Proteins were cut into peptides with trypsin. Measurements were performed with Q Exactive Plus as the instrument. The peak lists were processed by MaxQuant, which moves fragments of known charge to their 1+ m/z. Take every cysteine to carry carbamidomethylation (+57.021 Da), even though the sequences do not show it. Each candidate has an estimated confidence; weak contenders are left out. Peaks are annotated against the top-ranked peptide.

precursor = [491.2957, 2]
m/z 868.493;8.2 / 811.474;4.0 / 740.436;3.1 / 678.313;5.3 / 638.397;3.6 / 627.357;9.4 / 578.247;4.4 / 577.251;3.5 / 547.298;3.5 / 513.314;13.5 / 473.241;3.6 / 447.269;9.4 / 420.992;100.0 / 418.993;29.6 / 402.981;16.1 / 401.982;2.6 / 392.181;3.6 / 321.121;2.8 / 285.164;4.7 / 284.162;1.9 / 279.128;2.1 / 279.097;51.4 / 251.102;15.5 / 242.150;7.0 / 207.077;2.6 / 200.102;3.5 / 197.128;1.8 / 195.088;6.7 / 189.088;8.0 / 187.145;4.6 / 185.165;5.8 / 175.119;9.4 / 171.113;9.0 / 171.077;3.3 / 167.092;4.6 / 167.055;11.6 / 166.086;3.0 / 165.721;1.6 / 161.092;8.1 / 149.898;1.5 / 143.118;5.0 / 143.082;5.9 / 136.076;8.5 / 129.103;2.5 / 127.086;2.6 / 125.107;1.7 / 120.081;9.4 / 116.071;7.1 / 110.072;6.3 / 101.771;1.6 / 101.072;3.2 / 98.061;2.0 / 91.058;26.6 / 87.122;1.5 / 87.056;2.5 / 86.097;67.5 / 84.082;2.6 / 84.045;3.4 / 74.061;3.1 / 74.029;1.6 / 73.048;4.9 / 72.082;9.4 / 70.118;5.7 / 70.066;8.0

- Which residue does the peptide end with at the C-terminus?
  That is arginine (R).

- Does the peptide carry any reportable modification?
  No modifications to list.

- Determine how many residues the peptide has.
  Its length is 9 residues.

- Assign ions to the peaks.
  70.07: imm. P; 84.05: imm. Q-NH3; 86.10: imm. L/I; 87.06: imm. N; 101.07: imm. Q; 143.12: a(2); 171.11: b(2); 175.12: y(1); 242.15: b(3); 513.31: y(4); 627.36: y(5); 740.44: y(6); 811.47: y(7); 868.49: y(8)

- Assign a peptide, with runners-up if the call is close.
  LGALNPQIR
Assignment confidence: 99%

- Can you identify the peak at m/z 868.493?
  Peak at m/z 868.493, assigned y(8): the last 8 residues (GALNPQIR), charge 1+.

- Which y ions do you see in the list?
  y1, y4, y5, y6, y7 and y8.